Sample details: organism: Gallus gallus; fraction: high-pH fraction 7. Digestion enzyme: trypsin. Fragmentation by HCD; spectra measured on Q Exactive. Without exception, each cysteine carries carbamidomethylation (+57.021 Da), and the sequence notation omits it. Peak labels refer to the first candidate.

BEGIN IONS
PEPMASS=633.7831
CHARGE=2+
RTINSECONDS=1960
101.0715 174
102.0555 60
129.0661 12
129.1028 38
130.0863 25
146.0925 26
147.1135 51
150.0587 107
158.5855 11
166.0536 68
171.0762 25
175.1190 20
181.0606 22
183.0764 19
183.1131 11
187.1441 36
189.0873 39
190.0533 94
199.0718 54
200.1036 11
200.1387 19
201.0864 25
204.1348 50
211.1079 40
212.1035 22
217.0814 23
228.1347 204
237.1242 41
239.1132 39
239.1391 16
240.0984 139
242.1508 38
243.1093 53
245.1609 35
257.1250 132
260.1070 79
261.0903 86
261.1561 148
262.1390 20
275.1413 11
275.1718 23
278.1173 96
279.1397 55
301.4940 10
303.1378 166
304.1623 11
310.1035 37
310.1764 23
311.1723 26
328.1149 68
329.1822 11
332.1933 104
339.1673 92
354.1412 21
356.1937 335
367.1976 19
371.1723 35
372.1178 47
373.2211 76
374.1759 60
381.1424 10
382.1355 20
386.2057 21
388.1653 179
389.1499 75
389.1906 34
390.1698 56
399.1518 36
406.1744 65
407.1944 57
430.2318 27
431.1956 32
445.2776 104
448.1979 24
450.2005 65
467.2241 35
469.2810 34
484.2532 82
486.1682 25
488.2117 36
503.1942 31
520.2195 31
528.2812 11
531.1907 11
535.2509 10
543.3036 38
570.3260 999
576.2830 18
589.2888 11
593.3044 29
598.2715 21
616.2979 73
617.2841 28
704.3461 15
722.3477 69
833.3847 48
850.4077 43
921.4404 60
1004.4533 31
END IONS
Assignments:
| m/z | ion |
|---|---|
| 147.11 | y1 |
| 275.17 | y2 |
| 593.30 | y4 |
| 722.35 | y5 |
| 850.41 | y6 |
| 921.44 | y7 |
| 217.08 | b2 |
| 129.10 | y1-H2O |
| 130.09 | y1-NH3 |
| 386.21 | y3-NH3 |
| 576.28 | y4-NH3 |
| 833.38 | y6-NH3 |
| 199.07 | b2-H2O |
| 328.11 | b3-H2O |
| 399.15 | b4-H2O |
| 102.06 | a1 |
| 189.09 | a2 |
| 101.07 | immonium Q |
Interpretation: ESEAQEW[+3.9949]QQK (tentative)
Measured neutral mass: 1265.552 Da